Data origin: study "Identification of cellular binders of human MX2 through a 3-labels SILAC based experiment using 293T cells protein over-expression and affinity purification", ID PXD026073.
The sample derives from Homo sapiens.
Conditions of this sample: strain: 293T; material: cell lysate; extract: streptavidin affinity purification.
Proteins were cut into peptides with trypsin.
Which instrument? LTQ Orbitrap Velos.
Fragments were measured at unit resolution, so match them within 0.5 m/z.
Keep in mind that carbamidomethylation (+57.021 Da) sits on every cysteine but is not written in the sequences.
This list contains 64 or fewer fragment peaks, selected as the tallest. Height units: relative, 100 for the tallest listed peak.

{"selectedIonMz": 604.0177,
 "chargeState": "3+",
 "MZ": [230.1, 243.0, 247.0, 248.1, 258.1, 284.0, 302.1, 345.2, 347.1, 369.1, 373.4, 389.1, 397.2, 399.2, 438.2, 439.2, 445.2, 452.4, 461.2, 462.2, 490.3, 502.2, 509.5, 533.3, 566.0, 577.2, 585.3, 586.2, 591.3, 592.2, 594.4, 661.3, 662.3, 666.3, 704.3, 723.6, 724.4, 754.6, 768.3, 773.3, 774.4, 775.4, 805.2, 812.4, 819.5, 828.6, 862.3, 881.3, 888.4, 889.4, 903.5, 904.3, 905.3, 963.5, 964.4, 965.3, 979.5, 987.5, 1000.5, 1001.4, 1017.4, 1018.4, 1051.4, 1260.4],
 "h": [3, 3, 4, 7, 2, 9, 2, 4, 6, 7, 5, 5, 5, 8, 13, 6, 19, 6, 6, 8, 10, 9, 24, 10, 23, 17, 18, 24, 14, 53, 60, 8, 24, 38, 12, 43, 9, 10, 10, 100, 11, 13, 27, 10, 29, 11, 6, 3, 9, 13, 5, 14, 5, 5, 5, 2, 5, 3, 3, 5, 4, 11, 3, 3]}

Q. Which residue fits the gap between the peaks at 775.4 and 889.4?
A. The gap comes to 114.0. The residue that fits is asparagine (N), residue mass 114.0.

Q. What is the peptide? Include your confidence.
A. QK(+8)VDSLLENLEK(+8)IEK(+8) (prob. 99%)

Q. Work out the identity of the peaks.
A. 773.3: y13++, 723.6: y12++, 666.3: y11++, 819.5: b14-H2O++, 662.3: y5, 445.2: y7++, 889.4: y7, 775.4: y6, 828.6: b14++, 1018.4: y8, 533.3: y4, 284.0: y2, 661.3: b6-H2O, 462.2: b4-NH3, 248.1: b2-NH3, 347.1: b3-NH3, 903.5: b8-H2O, 1017.4: b9-H2O, 247.0: b2-H2O, 1000.5: y8-H2O

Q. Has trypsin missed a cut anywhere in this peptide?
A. Missed cleavages: none.

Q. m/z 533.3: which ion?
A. The ion observed at m/z 533.3 is y4. It represents the last 4 residues (KIEK), charge 1+.

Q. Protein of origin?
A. Heterogeneous nuclear ribonucleoprotein C-like 1 (HNRNPCL1, O60812), residues 192 to 206; number of other genes with the same peptide: 3.